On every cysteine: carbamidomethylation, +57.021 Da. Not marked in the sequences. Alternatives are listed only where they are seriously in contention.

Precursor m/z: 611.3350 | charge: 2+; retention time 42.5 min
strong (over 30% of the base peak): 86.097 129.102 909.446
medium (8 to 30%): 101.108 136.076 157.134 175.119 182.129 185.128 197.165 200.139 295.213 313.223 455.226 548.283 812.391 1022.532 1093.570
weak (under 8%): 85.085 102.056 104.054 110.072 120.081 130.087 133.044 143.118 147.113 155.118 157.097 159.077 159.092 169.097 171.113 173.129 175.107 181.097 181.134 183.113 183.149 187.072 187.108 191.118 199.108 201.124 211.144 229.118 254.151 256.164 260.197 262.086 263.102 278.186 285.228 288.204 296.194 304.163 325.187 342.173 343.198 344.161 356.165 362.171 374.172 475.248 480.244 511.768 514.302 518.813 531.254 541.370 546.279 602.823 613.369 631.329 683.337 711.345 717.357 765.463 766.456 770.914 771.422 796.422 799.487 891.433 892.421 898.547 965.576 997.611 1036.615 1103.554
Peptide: KALPTYPFER [0.99]
Mods: none; Elemental formula: C58H88N14O15; Precursor mass error: +0.1 ppm; Backbone bonds with an ion: 8 of 9; Protein: Polyketide synthase type I (MXAN_4298, Q1D4F0); Position in protein: 895-904; Organism: Myxococcus xanthus; Order taken from the database: P7-F8
Ions assigned:
mz,ion
86.097,imm L/I
101.108,a1
102.056,imm E
120.081,imm F
136.076,imm Y
171.113,int. PT-CO
175.119,y1
181.097,int. PT-H2O
182.129,b2-H2O
183.113,b2-NH3
183.149,int. LP-CO
199.108,int. PT
200.139,b2
211.144,int. LP
256.164,b5²⁺
285.228,a3
295.213,b3-H2O
296.194,b3-NH3
304.163,y2
313.223,b3
344.161,int. PTY-H2O
362.171,int. PTY
374.172,int. PFE
455.226,y7²⁺
511.768,y8²⁺
531.254,y4-NH3
548.283,y4
602.823,precursor-NH3²⁺
711.345,y5
812.391,y6
891.433,y7-H2O
892.421,y7-NH3
909.446,y7
1022.532,y8
1093.570,y9
Likely interfering peptide: LAASLSHPAILK [z=2] - y1 147.113, b2 185.128, y2 260.197, b4 343.198, y5 541.370, y7 765.463, y9 965.576, y10 1036.615

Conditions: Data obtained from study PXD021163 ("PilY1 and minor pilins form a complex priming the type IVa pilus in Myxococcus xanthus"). Material from Myxococcus xanthus DK 1622 was analysed. The sample: strain: DK1622 derivative. The peptides result from digestion with trypsin. The instrument in this experiment was Q Exactive.